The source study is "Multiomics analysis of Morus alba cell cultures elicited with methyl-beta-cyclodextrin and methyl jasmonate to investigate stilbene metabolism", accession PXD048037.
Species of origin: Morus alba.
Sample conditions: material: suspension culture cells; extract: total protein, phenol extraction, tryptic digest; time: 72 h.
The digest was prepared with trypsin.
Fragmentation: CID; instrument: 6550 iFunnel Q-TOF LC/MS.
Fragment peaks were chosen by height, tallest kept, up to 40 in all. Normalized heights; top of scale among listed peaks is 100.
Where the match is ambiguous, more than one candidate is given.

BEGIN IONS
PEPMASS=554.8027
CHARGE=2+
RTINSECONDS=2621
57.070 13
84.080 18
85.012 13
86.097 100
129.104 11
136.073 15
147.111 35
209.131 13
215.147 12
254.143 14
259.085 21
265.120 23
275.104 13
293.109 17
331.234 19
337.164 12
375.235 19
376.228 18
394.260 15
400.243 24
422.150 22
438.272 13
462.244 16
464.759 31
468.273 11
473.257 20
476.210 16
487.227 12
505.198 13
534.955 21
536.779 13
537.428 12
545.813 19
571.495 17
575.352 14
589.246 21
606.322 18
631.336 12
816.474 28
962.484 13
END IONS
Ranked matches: {"YEEIKDAIK": "85%", "another sequence or form": "15%"}
Modified residues: none
Theoretical neutral mass: 1107.5812 Da
Error: +8.7 ppm
Order taken from the database: I4-D6, A7-I8
Annotated peaks:
y1 +K: 147.111
y3 +AI: 331.234
y7: 816.474
y8²⁺ +E: 473.257
b2 +YE: 293.109
b3 +E: 422.150
b8: 962.484
b2-H2O: 275.104
a2: 265.120
imm(K-NH3): 84.080
imm(L/I): 86.097
imm(Y): 136.073